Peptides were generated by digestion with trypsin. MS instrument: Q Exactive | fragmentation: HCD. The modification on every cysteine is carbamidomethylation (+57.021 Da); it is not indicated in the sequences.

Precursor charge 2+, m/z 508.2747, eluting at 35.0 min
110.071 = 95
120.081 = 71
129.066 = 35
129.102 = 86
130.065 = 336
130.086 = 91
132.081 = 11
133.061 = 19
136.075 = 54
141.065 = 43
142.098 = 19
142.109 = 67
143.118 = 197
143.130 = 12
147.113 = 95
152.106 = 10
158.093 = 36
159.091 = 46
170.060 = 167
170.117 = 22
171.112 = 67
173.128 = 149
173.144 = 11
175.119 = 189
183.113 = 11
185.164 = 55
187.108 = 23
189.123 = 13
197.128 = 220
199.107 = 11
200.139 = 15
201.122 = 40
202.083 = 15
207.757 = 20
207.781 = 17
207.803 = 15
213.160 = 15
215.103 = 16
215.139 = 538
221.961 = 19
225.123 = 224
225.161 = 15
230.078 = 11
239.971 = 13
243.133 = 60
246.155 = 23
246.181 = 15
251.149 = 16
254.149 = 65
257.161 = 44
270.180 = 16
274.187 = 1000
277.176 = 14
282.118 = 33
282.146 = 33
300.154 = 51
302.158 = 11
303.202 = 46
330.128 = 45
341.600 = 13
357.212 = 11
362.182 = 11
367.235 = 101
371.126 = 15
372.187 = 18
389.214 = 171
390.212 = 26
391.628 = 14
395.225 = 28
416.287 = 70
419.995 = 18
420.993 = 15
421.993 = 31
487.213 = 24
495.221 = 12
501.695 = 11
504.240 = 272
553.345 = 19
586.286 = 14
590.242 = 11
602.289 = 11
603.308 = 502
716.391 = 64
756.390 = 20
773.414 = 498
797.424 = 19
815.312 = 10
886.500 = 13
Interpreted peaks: 274.187 = y2; 215.139 = a2; 603.308 = y5; 773.414 = y7; 504.240 = y4; 225.123 = b2-H2O; 143.118 = int(LG-CO); 175.119 = y1; 389.214 = y3; 171.112 = int(LG); 716.391 = y6; 243.133 = b2; 185.164 = int(LV-CO); 300.154 = b3; 330.128 = int(VDD); 257.161 = y2-NH3; 158.093 = y1-NH3; 282.146 = b3-H2O; 395.225 = b4-H2O; 487.213 = y4-NH3; 187.108 = int(VD-CO); 756.390 = y7-NH3; 372.187 = y3-NH3; 215.103 = int(VD); 270.180 = int(GLV); 213.160 = int(LV); 586.286 = y5-NH3; 886.500 = y8; 302.158 = y5++
Peptide call: ELGLVDDVR (prob. 0.99)
Mods: none | Formula: C43H74N12O16 | Calculated mass: 1014.5346 Da | Bond coverage: 8 of 8 | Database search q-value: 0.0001 | Observed mass: 1014.535 Da